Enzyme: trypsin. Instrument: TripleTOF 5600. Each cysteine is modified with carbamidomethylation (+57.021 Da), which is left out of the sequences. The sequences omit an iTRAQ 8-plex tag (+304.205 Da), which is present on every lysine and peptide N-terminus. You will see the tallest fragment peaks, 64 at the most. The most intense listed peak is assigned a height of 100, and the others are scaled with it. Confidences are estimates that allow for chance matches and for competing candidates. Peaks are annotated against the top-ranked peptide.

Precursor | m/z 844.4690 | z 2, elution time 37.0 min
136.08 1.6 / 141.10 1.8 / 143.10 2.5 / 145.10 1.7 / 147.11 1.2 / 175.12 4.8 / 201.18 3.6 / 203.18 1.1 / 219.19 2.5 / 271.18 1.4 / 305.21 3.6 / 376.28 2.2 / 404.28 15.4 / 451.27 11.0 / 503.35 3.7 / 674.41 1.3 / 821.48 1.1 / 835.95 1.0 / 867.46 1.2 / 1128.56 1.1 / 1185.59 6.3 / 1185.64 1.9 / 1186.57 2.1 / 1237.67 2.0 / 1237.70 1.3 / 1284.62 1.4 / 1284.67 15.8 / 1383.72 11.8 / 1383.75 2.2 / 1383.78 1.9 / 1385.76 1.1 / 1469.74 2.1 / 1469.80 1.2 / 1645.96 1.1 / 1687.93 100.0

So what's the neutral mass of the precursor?
The value is 1686.923 Da, the product of (m/z − 1.00728) and 2.

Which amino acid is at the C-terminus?
R (arginine).

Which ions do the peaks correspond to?
| m/z | ion |
|---|---|
| 175.12 | y_1 +R |
| 451.27 | y_3 +YL |
| 867.46 | y_7 |
| 1128.56 | y_9 +NF |
| 1185.59 | y_10 +G |
| 1284.67 | y_11 +V |
| 404.28 | b_1 +V |
| 503.35 | b_2 +V |
| 674.41 | b_4 +GN |
| 821.48 | b_5 +F |
| 1237.67 | b_9 |
| 271.18 | y_2-NH3 |
| 1383.72 | b_10-NH3 |
| 376.28 | a_1 |
| 835.95 | precursor-NH3^2 |
| 1687.93 | precursor |
| 136.08 | immonium Y |

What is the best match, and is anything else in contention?
VVGNFSTLDYLR
How sure: secure, 99%
Not ruled out: none

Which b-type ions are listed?
b1, b2, b4, b5 and b9.